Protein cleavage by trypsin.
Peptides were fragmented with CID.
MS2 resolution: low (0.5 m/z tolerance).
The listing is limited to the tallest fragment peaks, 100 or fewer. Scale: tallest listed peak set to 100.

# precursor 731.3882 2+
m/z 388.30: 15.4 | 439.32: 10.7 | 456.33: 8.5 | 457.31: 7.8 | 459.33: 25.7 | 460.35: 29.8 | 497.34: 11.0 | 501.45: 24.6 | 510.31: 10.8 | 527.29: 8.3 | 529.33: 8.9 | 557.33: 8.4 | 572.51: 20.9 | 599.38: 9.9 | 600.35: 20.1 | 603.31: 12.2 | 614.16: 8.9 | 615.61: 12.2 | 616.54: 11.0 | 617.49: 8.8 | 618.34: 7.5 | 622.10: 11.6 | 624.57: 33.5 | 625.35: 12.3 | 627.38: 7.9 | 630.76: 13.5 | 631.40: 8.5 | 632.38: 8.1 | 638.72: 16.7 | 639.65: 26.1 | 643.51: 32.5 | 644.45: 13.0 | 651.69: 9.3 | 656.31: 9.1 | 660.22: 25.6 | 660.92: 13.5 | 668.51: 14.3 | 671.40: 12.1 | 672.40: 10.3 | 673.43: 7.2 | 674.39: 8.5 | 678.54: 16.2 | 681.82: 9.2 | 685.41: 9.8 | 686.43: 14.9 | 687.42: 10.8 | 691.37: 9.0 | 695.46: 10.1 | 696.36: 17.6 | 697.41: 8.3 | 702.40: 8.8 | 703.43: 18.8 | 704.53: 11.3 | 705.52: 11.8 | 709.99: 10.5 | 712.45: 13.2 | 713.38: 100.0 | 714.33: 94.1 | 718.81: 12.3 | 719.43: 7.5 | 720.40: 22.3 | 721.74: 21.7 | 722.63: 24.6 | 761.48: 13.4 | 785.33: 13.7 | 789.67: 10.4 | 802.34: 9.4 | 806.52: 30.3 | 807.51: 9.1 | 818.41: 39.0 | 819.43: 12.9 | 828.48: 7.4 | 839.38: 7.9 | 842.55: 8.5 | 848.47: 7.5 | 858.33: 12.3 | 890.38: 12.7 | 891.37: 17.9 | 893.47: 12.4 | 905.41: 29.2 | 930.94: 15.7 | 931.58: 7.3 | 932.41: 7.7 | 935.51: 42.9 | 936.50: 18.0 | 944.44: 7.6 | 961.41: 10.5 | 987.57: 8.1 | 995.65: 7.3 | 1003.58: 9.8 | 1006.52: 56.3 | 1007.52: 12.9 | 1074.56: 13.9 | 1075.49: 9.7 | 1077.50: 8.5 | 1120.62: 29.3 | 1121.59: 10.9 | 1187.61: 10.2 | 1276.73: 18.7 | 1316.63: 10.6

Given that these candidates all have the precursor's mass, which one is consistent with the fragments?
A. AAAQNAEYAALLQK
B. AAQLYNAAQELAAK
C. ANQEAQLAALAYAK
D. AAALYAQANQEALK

It is A, AAAQNAEYAALLQK.

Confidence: near certain
Matched peaks:
388.30: y3
439.32: b5-NH3
456.33: b5
501.45: y4
510.31: b6-NH3
527.29: b6
572.51: y5
643.51: y6
644.45: y6 13C
656.31: b7
722.63: prec-H2O++
802.34: b8-NH3
806.52: y7
807.51: y7 13C
890.38: b9
935.51: y8
936.50: y8 13C
944.44: b10-NH3
961.41: b10
1006.52: y9
1007.52: y9 13C
1074.56: b11
1075.49: b11 13C
1120.62: y10
1121.59: y10 13C
1187.61: b12